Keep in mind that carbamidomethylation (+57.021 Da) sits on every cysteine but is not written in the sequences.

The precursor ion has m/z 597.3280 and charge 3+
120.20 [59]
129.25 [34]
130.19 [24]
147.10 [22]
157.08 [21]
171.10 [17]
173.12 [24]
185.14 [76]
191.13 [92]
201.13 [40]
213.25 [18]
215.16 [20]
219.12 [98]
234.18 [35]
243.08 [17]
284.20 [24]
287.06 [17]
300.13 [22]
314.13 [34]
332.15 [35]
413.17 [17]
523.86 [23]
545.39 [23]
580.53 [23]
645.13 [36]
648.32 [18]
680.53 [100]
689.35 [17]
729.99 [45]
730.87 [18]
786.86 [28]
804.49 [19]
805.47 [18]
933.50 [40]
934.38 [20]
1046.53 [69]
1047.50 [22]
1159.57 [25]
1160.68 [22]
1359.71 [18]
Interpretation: FALVAEILEDRLGESK, high, 99%
Mods: none | Formula: C80H132N20O26 | Calculated mass: 1788.9622 Da | Matched intensity: 71% | Bond coverage: 11 of 15
Annotated peaks:
* 120.20 = immonium F
* 147.10 = y1
* 191.13 = a2
* 201.13 = b2-H2O
* 219.12 = b2
* 234.18 = y2
* 314.13 = b3-H2O
* 332.15 = b3
* 413.17 = b4-H2O
* 523.86 = y9²⁺
* 580.53 = y10²⁺
* 645.13 = y11²⁺
* 680.53 = y12²⁺
* 689.35 = y6
* 729.99 = y13²⁺
* 786.86 = y14²⁺
* 804.49 = y7
* 933.50 = y8
* 934.38 = y8 iso1
* 1046.53 = y9
* 1047.50 = y9 iso1
* 1159.57 = y10
* 1160.68 = y10 iso1
* 1359.71 = y12

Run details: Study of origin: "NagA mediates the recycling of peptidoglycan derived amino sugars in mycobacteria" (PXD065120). Material from Mycolicibacterium smegmatis was analysed. Sample details: material: whole cells; medium: Middlebrook 7H9; time: mid-exponential phase (OD600 0.8); genotype: nagA deletion mutant. The digestion used trypsin. The instrument was Orbitrap Fusion. Fragments were measured at unit resolution, so match them within 0.5 m/z.